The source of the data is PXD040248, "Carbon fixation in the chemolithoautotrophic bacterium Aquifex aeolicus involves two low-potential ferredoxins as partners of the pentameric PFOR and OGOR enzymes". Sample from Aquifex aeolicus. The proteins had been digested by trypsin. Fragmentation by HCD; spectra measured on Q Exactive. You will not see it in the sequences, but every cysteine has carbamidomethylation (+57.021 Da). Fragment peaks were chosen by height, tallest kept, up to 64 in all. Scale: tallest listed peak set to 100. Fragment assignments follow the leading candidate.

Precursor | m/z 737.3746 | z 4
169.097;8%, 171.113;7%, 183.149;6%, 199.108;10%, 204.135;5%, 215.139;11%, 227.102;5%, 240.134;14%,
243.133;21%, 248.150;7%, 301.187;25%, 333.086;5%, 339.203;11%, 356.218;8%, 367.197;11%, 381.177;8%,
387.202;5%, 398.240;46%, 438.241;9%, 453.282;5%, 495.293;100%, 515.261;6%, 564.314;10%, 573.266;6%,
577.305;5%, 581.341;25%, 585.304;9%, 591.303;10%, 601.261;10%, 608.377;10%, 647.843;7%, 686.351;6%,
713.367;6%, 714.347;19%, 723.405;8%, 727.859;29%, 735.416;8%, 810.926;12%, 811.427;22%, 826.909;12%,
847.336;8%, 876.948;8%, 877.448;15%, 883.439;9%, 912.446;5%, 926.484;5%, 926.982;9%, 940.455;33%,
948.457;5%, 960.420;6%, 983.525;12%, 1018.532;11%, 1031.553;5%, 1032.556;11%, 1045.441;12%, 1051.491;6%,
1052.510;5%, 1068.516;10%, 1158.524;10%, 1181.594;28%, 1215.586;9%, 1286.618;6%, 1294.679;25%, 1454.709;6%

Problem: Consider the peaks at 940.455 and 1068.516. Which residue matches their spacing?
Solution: The observed gap, 128.061, agrees with the residue mass of glutamine (Q), 128.059.

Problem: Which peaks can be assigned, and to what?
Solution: 204.135 y2 | 301.187 y3 | 398.240 y4 | 495.293 y5 | 248.150 y5^2 | 608.377 y6 | 723.405 y7 | 883.439 y8 | 940.455 y9 | 1068.516 y10 | 1215.586 y11 | 1286.618 y12 | 1454.709 y14 | 727.859 y14^2 | 826.909 y16^2 | 453.282 b4 | 581.341 b5 | 735.416 b7 | 1018.532 b10 | 1181.594 b11 | 591.303 b11^2 | 1294.679 b12 | 647.843 b12^2 | 1051.491 y10-17 | 564.314 b5-17 | 169.097 internal-PA | 171.113 internal-PT-28 | 199.108 internal-PT | 227.102 internal-PE | 240.134 internal-PAA | 333.086 internal-GCD | 339.203 internal-PIQ | 367.197 internal-PTPA | 381.177 internal-PGPE | 387.202 internal-PAAF | 515.261 internal-PAAFQ | 585.304 internal-PTPAAF | 601.261 internal-PGPEGY

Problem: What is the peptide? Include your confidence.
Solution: KNPIQPGPEGYIPTPAAFQGCDLPPPGK
Probability correct: 0.99